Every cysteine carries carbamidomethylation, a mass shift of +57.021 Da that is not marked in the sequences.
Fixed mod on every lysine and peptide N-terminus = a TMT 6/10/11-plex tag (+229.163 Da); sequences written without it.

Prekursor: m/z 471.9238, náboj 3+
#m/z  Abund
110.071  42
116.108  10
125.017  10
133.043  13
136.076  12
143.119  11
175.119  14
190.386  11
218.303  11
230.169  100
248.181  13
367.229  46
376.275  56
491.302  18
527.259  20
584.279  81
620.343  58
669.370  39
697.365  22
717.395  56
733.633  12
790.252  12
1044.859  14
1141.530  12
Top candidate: HCGIPEDK, almost certain
PTMs: only the fixed ones; Elemental formula: C55[13C]8H102N14[15N]2O18S; Monoisotopic mass: 1412.7488 Da; Error: +0.6 ppm; Matched intensity: 80%; Bond coverage: 7 of 7; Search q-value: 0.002; Protein match: eIF-2-alpha kinase GCN2 (EIF2AK4, Q9P2K8); Residues: 1212-1219; Organism: Homo sapiens; Order not fixed by the main ion series: none
Interpreted peaks: [(110.071, "imm(H)"), (133.043, "imm(C(cam))"), (230.169, "cleaved tag"), (367.229, "b1"), (376.275, "y1"), (491.302, "y2"), (527.259, "b2"), (584.279, "b3"), (620.343, "y3"), (669.370, "a4"), (697.365, "b4"), (717.395, "y4")]

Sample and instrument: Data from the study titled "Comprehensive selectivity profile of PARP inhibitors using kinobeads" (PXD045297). Source species: Homo sapiens. Sample conditions: material: lysate mix of HEK293, K-562, HepG2 cells and placenta; method: kinobeads pull-down, TMT labelled. The enzyme used for digestion was trypsin.